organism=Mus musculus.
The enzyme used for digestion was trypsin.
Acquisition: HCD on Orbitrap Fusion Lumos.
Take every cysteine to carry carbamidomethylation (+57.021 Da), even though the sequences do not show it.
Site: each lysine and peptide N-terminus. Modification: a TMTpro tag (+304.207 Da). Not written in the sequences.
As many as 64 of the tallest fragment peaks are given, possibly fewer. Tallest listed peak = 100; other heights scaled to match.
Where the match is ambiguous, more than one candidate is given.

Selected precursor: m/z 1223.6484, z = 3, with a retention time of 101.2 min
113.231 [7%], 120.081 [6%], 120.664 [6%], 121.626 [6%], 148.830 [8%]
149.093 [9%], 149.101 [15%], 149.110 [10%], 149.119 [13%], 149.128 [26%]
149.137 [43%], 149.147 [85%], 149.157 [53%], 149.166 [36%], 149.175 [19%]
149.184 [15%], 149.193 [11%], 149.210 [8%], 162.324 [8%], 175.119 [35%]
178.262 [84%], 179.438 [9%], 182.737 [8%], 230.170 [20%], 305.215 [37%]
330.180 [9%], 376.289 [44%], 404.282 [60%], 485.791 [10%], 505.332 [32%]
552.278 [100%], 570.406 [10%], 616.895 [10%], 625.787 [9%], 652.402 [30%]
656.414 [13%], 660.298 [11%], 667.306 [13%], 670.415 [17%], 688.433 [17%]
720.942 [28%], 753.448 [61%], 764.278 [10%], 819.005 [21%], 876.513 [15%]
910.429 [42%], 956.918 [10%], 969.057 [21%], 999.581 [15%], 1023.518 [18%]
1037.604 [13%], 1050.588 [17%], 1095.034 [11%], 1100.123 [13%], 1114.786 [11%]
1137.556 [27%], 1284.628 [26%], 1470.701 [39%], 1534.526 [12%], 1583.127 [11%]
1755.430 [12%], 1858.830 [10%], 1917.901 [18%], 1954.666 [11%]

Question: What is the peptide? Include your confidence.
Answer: VTFTPGKTPVDGQYVWFNIGSVDTFER
Probability correct: 0.99

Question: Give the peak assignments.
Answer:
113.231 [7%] unknown, 120.081 [6%] imm F, 120.664 [6%] unknown, 121.626 [6%] unknown, 148.830 [8%] unknown
149.093 [9%] unknown, 149.101 [15%] unknown, 149.110 [10%] unknown, 149.119 [13%] unknown, 149.128 [26%] unknown
149.137 [43%] unknown, 149.147 [85%] unknown, 149.157 [53%] unknown, 149.166 [36%] unknown, 149.175 [19%] unknown
149.184 [15%] unknown, 149.193 [11%] unknown, 149.210 [8%] unknown, 162.324 [8%] unknown, 175.119 [35%] y1
178.262 [84%] unknown, 179.438 [9%] unknown, 182.737 [8%] unknown, 230.170 [20%] unknown, 305.215 [37%] intact tag
330.180 [9%] unknown, 376.289 [44%] a1, 404.282 [60%] b1, 485.791 [10%] unknown, 505.332 [32%] b2
552.278 [100%] y4, 570.406 [10%] unknown, 616.895 [10%] unknown, 625.787 [9%] unknown, 652.402 [30%] b3
656.414 [13%] unknown, 660.298 [11%] int. PVDGQY, 667.306 [13%] y5, 670.415 [17%] b7 2+, 688.433 [17%] int. TPGK
720.942 [28%] b8 2+, 753.448 [61%] b4, 764.278 [10%] unknown, 819.005 [21%] b10 2+, 876.513 [15%] b11 2+
910.429 [42%] y8, 956.918 [10%] unknown, 969.057 [21%] b13 2+, 999.581 [15%] unknown, 1023.518 [18%] y9
1037.604 [13%] unknown, 1050.588 [17%] b14 2+, 1095.034 [11%] unknown, 1100.123 [13%] b15 2+, 1114.786 [11%] unknown
1137.556 [27%] y10, 1284.628 [26%] y11, 1470.701 [39%] y12, 1534.526 [12%] unknown, 1583.127 [11%] unknown
1755.430 [12%] unknown, 1858.830 [10%] unknown, 1917.901 [18%] y16, 1954.666 [11%] unknown